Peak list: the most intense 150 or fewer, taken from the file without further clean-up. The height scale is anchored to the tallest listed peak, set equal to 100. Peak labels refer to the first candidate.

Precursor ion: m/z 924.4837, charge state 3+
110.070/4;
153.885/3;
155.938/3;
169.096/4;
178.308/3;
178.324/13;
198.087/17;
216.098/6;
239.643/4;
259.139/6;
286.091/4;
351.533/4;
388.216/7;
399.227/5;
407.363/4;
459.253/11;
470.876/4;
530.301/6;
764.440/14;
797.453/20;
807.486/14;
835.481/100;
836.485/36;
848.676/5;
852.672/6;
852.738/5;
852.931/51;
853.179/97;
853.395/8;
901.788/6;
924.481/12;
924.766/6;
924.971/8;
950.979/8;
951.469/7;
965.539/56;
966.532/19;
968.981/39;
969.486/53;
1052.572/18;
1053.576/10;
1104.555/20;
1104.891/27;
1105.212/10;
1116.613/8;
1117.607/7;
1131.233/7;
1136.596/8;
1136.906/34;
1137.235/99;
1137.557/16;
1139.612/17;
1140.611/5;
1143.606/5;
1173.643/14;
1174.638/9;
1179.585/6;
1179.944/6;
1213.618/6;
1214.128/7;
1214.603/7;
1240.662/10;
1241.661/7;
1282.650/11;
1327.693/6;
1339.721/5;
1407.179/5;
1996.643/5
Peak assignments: 388.216: y4, 459.253: y5 +A, 530.301: y6 +A, 797.453: y9 +PAV, 399.227: y9++, 965.539: y11 +PA, 1052.572: y12 +S, 1139.612: y13 +S, 1240.662: y14 +T, 1327.693: y15 +S, 968.981: y22++, 764.440: b6, 835.481: b7 +A, 1116.613: b10 +PPS, 1173.643: b11 +G, 1339.721: b13-H2O, 807.486: a7, 924.481: precursor+++, 836.485: b7 13C, 969.486: y22++ 13C, 1053.576: y12 13C, 1117.607: b10 13C, 1140.611: y13 13C, 1174.638: b11 13C, 1241.661: y14 13C
Peptide call: RLFSIFAPPSGPSSSTSSPAPAVAAGPSK
Match confidence: very likely
Theoretical neutral mass: 2770.4290 Da; Backbone bonds with an ion: 13 of 28

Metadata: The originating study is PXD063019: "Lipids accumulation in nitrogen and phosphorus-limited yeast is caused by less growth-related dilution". Species listed for the study: Yarrowia lipolytica and Rhodotorula toruloides. Sample conditions: strain: IFO0880; material: cells; method: label-free data-dependent acquisition, Orbitrap Fusion Lumos. The protein sample was treated with trypsin for digestion. Fragmentation type: HCD.